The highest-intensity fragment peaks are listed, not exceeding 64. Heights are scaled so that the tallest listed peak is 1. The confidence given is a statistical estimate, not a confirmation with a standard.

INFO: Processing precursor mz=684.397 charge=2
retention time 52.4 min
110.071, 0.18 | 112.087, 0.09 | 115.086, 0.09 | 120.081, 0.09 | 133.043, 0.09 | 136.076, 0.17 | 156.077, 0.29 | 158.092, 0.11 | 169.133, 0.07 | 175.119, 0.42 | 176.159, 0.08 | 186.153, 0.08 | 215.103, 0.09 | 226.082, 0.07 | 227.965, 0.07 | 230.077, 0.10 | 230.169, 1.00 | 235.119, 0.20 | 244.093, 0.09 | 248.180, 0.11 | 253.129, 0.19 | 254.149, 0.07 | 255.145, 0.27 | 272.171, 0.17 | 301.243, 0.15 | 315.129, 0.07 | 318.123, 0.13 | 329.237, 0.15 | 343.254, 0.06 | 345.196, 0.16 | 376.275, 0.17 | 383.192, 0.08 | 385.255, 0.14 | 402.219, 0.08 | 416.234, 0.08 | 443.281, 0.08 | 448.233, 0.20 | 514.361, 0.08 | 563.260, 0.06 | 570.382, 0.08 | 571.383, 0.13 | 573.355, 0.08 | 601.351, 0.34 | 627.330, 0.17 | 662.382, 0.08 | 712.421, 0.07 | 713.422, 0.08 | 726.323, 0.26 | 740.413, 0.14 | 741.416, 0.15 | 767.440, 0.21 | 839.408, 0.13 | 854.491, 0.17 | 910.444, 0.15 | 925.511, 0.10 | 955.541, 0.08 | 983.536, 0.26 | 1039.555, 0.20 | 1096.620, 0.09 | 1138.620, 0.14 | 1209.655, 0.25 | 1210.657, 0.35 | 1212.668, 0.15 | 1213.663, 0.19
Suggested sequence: [TMT6plex]-VNGTPVGELPR
Confidence: confident, 99%
Other candidates: none in contention
Molecular formula: C57[13C]4H103N16[15N]O18
Calculated mass: 1366.7772 Da
Source protein: Myosin heavy chain-like, isoform B (Mhcl, Q8INC3)
Organism: Drosophila melanogaster
Observed mass: 1366.779 Da
Stretches of unproven order: G3-T4, P5-G7
Assigned peaks: R-NH3 immonium at 112.087, y1-NH3 at 158.092, y1 at 175.119, tag ion at 230.169, internal PVG at 254.149, y2-NH3 at 255.145, y2 at 272.171, a1 at 301.243, b1 at 329.237, internal PVGE at 383.192, y3 at 385.255, b2 at 443.281, a4 at 573.355, b4 at 601.351, y7 at 767.440, b7 at 854.491, y9 at 925.511, a8 at 955.541, b8 at 983.536, y10 at 1039.555, b9 at 1096.620

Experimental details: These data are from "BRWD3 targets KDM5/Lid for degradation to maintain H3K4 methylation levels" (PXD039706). Sampled organism(s): Drosophila melanogaster. Sample conditions: material: embryos; time: 18-24 h after egg laying; extract: anti-HA immunoprecipitation; mixed conditions: BRWD3-HA IP and Oregon-R control IP, 3 replicates each. Proteolysis: trypsin. Instrument = Orbitrap Fusion; fragmentation = HCD.